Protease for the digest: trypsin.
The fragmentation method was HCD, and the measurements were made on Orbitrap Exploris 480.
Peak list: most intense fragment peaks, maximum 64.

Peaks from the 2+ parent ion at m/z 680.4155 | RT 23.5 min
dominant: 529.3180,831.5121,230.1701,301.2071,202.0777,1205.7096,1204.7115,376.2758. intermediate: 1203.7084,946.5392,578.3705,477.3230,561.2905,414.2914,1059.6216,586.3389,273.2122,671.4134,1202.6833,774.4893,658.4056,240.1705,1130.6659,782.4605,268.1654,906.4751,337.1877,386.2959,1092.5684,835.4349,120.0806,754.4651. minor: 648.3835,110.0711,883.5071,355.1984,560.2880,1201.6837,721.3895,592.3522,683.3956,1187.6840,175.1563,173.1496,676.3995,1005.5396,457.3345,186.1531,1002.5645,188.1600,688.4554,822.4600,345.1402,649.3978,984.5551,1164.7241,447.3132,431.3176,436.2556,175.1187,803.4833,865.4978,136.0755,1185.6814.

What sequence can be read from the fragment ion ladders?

Precursor neutral mass is 1358.816 Da (m/z 680.4155, charge state 2+).

The y ladder begins at 19.018 (water plus a proton) and is read from the C-terminus:
y1 376.2758: +357.2580 = K(+229.16)
y2 477.3230: +101.0472 = T
y3 578.3705: +101.0475 = T
y5 774.4893: +196.1188 = possibly P + V
y6 831.5121: +57.0228 = G
y7 946.5392: +115.0271 = maybe D
y8 1059.6216: +113.0824 = L/I
MH+ minus the last y ion: 300.20 = A with the terminal +229.16

b fragments, read from the N-terminus, starting with one proton (1.007):
b1 301.2071: +300.1998 = A with the terminal +229.16
b2 414.2914: +113.0843 = L/I
b3 529.3180: +115.0266 = maybe D
b4 586.3389: +57.0209 = G
b5 683.3956: +97.0567 = P
b6 782.4605: +99.0649 = V
b7 883.5071: +101.0466 = T
b8 984.5551: +101.0480 = T
Final b -> MH+ less water: 357.26 = K(+229.16)

Result: [TMT6plex]-AL(115.0266 Da)GPVTTK[TMT6plex], incomplete where a mass is shown. Leu and Ile weigh the same, so both are written L.

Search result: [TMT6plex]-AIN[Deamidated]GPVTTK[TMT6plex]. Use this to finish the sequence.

115.0266: N[Deamidated], 115.027 by calculation
The whole peptide comes to 1358.818 Da, against 1358.816 measured.

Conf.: 0.99
Peak assignments: 529.3180 [b3+]; 831.5121 [y6+]; 230.1701 [whole tag]; 301.2071 [b1+]; 376.2758 [y1+]; 946.5392 [y7+]; 578.3705 [y3+]; 477.3230 [y2+]; 414.2914 [b2+]; 1059.6216 [y8+]; 586.3389 [b4+]; 273.2122 [a1+]; 671.4134 [prec-H2O++]; 774.4893 [y5+]; 782.4605 [b6+]; 386.2959 [a2+]; 754.4651 [a6+]; 883.5071 [b7+]; 355.1984 [int. GPVT]; 683.3956 [b5+]; 984.5551 [b8+]; 865.4978 [b7-H2O+]